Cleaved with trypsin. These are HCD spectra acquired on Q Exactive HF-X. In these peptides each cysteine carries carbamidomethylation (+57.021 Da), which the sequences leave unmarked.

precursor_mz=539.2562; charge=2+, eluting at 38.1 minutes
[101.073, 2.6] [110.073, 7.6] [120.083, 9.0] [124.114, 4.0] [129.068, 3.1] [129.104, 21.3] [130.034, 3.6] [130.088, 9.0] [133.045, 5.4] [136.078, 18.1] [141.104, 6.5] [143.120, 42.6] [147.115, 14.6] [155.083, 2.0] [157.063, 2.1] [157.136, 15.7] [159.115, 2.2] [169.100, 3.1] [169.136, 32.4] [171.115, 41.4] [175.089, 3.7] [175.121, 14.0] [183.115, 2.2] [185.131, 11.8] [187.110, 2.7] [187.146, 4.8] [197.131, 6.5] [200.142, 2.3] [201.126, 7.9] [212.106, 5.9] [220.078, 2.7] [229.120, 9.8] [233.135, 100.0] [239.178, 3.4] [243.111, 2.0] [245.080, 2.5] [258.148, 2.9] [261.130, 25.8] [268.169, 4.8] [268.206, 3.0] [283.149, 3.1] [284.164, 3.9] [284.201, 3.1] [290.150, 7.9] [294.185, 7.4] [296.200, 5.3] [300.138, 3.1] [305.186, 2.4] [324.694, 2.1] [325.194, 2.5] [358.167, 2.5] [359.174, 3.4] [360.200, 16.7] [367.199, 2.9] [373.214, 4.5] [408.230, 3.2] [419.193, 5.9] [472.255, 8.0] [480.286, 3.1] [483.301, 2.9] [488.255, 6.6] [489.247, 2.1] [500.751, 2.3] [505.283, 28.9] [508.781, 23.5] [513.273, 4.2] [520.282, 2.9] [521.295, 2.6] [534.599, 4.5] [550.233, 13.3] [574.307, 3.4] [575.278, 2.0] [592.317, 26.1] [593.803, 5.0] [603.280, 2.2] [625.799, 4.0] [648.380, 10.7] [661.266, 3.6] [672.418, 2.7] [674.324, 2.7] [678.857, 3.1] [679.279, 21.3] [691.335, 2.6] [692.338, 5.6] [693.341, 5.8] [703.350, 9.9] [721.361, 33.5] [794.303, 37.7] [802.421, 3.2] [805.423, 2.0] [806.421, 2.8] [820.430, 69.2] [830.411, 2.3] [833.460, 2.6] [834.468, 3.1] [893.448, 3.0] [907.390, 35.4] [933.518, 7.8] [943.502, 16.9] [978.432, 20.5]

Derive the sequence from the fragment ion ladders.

Since the precursor at m/z 539.2562 has charge 2+, its neutral mass is 1076.498 Da.

y series read C-terminus first; origin at water plus a proton (19.018):
y1 175.121: +156.103 = R
y2 290.150: +115.029 = D
y3 419.193: +129.043 = E
y4 550.233: +131.040 = M
y5 679.279: +129.046 = E
y6 794.303: +115.024 = D
y7 907.390: +113.087 = L/I
y8 978.432: +71.042 = A
How far from the last y ion to MH+? 99.07 = V

Beginning at a proton (1.007), read the b ions from the N-terminus:
b2 171.115: +170.108 = a gap (could be A + V, or G + L/I, in either order)
b3 284.201: +113.086 = L/I

Assigned peptide VALDEMEDR, theoretical mass 1076.481 Da. Telling L from I takes more than these masses.

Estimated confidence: 99%
Fragment annotation:
175.121 → y1 +R
290.150 → y2 +D
419.193 → y3 +E
550.233 → y4 +M
679.279 → y5 +E
794.303 → y6 +D
907.390 → y7 +L
978.432 → y8 +A
171.115 → b2 +VA
284.201 → b3 +L
661.266 → y5-H2O
143.120 → a2
358.167 → internal LDE